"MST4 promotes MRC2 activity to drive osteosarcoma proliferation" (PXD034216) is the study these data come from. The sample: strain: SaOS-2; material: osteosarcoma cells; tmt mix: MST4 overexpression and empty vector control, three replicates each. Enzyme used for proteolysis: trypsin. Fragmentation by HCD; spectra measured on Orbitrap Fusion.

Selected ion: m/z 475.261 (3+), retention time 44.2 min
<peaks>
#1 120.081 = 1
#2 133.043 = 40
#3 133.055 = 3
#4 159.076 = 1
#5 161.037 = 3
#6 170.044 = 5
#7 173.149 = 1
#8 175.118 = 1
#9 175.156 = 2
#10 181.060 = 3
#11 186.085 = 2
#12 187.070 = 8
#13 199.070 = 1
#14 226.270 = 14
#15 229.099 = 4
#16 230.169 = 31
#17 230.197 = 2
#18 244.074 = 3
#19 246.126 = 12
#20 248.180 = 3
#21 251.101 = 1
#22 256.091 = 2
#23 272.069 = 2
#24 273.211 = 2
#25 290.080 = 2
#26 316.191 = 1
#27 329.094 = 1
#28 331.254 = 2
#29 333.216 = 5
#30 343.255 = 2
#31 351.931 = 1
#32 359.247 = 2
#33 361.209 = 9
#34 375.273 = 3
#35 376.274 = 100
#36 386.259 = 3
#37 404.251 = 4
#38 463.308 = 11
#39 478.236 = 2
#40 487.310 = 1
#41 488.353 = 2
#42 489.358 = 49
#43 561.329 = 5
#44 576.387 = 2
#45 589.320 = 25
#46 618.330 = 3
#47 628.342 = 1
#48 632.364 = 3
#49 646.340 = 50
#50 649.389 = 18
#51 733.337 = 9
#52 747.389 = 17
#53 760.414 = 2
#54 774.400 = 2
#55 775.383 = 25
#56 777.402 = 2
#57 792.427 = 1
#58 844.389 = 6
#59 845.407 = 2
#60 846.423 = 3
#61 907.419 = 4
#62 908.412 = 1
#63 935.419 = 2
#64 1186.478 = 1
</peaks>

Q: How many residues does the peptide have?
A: Its length is 8 residues.

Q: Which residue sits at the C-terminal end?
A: It is lysine (K).

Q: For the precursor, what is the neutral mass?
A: A neutral mass of 1422.761 Da follows from (m/z − 1.00728) × 3.

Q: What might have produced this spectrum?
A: (tmt)-MDLGEC(cam)LK(tmt)
How sure: 99%

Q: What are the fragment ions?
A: [(133.043, "immonium C(cam)"), (159.076, "internal GE-CO"), (187.070, "internal GE"), (230.169, "cleaved tag"), (272.069, "internal EC(cam)-H2O"), (290.080, "internal EC(cam)"), (333.216, "a1"), (359.247, "y1-NH3"), (361.209, "b1"), (376.274, "y1"), (489.358, "y2"), (561.329, "a3"), (589.320, "b3"), (632.364, "y3-NH3"), (646.340, "b4"), (649.389, "y3"), (747.389, "a5"), (760.414, "y4-H2O"), (775.383, "b5"), (907.419, "a6"), (935.419, "b6")]

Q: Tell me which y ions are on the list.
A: y1, y2 and y3.

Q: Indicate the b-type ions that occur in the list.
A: b1, b3, b4, b5 and b6.

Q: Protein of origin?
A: Putative RNA-binding protein Luc7-like 2 (LUC7L2, Q9Y383), residues 54 to 61.

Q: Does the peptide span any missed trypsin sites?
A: No, none.